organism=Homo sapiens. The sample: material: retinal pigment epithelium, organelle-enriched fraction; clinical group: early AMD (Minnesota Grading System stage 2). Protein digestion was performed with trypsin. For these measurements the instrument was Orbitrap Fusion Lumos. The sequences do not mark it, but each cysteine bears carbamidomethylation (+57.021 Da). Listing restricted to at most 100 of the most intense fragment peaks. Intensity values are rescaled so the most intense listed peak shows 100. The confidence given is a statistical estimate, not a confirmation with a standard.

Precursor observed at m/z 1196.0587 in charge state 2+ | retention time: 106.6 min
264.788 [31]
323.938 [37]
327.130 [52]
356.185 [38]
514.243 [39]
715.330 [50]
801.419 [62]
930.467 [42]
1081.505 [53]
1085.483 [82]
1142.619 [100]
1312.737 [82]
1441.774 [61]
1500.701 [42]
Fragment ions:
801.419,y7
930.467,y8
1142.619,y10
1312.737,y12
1441.774,y13
327.130,b3
Matches:
1) DNPMFDTEEGIVLESPHYAVK | very likely
PTMs: none
Elemental formula: C106H159N25O36S
Calculated monoisotopic mass: 2390.1100 Da
Mass error: -3.0 ppm
Explained intensity: 52%
Bond coverage: 6 of 20
Protein match: Protein PALS1 (PALS1, Q8N3R9)
Protein positions: 100-120
Measured neutral mass: 2390.103 Da
Stretches of unproven order: D1-P3, M4-E8, G10-I11, V12-L13, S15-K21